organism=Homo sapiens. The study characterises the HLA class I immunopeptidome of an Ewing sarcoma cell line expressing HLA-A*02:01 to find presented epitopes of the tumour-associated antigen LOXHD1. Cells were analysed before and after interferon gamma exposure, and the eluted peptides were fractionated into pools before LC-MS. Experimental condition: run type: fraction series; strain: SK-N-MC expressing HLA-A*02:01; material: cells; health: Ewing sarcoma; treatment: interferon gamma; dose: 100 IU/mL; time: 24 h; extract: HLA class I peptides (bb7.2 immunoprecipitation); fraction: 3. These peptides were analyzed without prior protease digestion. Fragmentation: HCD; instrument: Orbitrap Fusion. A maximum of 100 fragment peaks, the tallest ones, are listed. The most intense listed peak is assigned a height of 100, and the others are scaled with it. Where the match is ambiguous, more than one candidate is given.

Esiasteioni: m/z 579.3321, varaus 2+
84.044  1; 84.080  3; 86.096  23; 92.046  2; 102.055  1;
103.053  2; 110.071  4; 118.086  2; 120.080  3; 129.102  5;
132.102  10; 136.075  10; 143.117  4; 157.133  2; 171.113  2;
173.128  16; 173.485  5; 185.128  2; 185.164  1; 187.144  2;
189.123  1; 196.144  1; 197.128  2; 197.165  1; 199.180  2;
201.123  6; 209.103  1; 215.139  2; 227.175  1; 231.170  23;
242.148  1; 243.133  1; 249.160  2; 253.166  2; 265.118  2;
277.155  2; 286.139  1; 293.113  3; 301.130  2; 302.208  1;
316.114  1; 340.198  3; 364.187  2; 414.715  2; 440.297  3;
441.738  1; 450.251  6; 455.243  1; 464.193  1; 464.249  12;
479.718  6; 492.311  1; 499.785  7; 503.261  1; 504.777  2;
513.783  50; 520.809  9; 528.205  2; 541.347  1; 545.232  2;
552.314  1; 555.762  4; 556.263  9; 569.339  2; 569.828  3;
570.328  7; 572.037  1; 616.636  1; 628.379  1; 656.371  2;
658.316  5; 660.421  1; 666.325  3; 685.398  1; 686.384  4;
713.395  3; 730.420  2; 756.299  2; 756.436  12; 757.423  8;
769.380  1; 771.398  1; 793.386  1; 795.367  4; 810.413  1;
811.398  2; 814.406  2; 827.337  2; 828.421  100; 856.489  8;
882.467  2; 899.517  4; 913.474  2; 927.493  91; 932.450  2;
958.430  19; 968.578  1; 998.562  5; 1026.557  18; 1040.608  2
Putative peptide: GLLRESGDVVL
Chance of being right: 99%
Chemical formula: C50H88N14O17 | Explained intensity: 61% | Bond coverage: 8 of 10 | Source protein: Serine/threonine-protein kinase 11-interacting protein (STK11IP, Q8N1F8) | Taxon: Homo sapiens
Fragment annotation: 84.044 = imm E-H2O; 86.096 = imm L/I; 102.055 = imm E; 132.102 = y1; 143.117 = a2; 171.113 = b2; 199.180 = internal LL-CO; 227.175 = internal LL; 231.170 = y2; 414.715 = b8²⁺; 440.297 = b4; 455.243 = b9-H2O²⁺; 464.249 = b9²⁺; 504.777 = b10-H2O²⁺; 513.783 = b10²⁺; 541.347 = a5; 552.314 = b5-NH3; 569.339 = b5; 570.328 = p-H2O²⁺; 628.379 = a6; 656.371 = b6; 685.398 = a7; 713.395 = b7; 810.413 = b8-H2O; 811.398 = b8-NH3; 828.421 = b8; 927.493 = b9; 998.562 = a10; 1026.557 = b10
Probably mixed in: SIYEYYHAL, 2+, precursor 579.78. Ions: 201.123 = b2; 340.198 = y3; 364.187 = b3; 503.261 = y4; 666.325 = y5; 795.367 = y6; 958.430 = y7